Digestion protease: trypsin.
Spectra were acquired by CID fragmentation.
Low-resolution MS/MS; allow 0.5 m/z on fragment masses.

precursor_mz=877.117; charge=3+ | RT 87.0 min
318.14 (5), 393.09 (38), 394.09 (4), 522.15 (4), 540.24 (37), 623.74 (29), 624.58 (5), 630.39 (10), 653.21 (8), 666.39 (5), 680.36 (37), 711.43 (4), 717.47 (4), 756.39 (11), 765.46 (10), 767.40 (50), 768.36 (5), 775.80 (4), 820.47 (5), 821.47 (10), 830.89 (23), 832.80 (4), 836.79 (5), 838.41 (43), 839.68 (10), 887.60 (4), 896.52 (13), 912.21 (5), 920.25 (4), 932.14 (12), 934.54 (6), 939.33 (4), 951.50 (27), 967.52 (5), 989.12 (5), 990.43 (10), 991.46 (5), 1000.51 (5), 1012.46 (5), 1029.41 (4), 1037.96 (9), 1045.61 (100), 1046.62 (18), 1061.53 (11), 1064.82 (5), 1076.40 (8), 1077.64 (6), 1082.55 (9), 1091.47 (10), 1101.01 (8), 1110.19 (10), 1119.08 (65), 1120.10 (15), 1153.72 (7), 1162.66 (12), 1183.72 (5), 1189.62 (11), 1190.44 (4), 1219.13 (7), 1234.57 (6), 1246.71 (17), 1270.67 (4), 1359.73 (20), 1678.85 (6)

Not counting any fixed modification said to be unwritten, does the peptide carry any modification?
Modified: yes (carbamidomethylation on C8).

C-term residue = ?
R = arginine.

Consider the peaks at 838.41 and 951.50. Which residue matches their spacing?
It works out to 113.09, which fits leucine or isoleucine (L/I) (residue mass 113.08).

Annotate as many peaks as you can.
393.09 (y3+); 540.24 (y4+); 653.21 (y5+); 767.40 (y6+); 838.41 (y7+); 951.50 (y8+); 1082.55 (y9+); 1183.72 (y10+); 1270.67 (y11+); 1000.51 (y18++); 1064.82 (y19++); 318.14 (b3+); 630.39 (b6+); 717.47 (b7+); 990.43 (b9+); 1061.53 (b10+); 1189.62 (b11+); 1246.71 (b12+); 623.74 (b12++); 1359.73 (b13+); 680.36 (b13++); 1678.85 (b16+); 896.52 (b17++); 932.14 (b18++); 989.12 (b19++); 1045.61 (b20++); 1119.08 (b21++); 1162.66 (b22++); 821.47 (y7-NH3+); 934.54 (y8-NH3+); 765.46 (b15-H2O++); 830.89 (b16-H2O++); 887.60 (b17-H2O++); 1110.19 (b21-H2O++); 1153.72 (b22-H2O++); 1219.13 (b23-H2O++); 1091.47 (y20-NH3++ or y20-H2O++); 394.09 (y3+ isotope); 768.36 (y6+ isotope); 1190.44 (b11+ isotope)

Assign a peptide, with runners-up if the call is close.
LGFIAQSC[+57.0215]LAQGLSTMLANLFSMR
Conf.: secure, 99%

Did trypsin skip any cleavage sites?
Zero missed sites.

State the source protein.
Calcium-activated potassium channel subunit alpha-1 (Kcnma1, Q08460, Mus musculus), residues 556 to 579 (not unique: other genes encoding it, 1).